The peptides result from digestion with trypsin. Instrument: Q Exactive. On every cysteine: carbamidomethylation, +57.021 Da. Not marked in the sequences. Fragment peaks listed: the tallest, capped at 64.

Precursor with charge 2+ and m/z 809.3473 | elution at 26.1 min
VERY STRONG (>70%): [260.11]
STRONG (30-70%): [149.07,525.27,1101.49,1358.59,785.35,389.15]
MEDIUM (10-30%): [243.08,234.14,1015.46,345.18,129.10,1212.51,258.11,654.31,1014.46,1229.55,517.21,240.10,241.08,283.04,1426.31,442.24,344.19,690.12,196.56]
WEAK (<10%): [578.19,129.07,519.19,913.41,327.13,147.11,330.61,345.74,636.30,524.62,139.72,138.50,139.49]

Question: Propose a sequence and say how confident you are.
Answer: MQEQSTQMEYQSK
Chance of being right: 99%

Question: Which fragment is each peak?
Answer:
260.11	b2
525.27	y4
1101.49	y9
1358.59	y11
785.35	y6
389.15	b3
243.08	b2-NH3
234.14	y2
345.18	y3-NH3
129.10	y1-H2O
1212.51	y10-NH3
258.11	internal-QE
654.31	y5
1014.46	y8
1229.55	y10
517.21	b4
240.10	internal-QE-H2O
344.19	y3-H2O
913.41	y7
147.11	y1
636.30	y5-H2O

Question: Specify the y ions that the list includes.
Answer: y1, y2, y4, y5, y6, y7, y8, y9, y10 and y11.

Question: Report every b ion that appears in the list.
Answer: b2, b3 and b4.